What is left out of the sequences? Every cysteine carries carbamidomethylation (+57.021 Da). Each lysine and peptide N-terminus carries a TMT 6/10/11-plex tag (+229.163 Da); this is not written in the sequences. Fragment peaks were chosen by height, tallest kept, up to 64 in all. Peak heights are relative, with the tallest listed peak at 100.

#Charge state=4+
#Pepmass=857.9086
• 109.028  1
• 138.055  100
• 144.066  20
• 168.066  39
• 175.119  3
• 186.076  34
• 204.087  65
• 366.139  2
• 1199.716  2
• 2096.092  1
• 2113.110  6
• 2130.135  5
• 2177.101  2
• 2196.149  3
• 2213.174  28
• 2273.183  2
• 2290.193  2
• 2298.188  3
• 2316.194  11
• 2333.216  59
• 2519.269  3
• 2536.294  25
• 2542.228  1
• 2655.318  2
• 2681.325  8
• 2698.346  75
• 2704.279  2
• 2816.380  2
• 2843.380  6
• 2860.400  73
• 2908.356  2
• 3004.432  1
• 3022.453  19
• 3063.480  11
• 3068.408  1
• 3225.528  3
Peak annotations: no assignments
Possible identities: unknown

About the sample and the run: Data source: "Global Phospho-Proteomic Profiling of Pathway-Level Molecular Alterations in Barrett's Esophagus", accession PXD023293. The specimen is from Homo sapiens. Recorded for this sample: material: esophageal biopsy; multiplexed: Barrett's esophagus, paired adjacent normal and non-Barrett's control biopsies. The digest was prepared with trypsin. Instrument of acquisition: Q Exactive HF-X. Peaks come from MaxQuant's processed lists, in which most multiply charged fragments are given as 1+.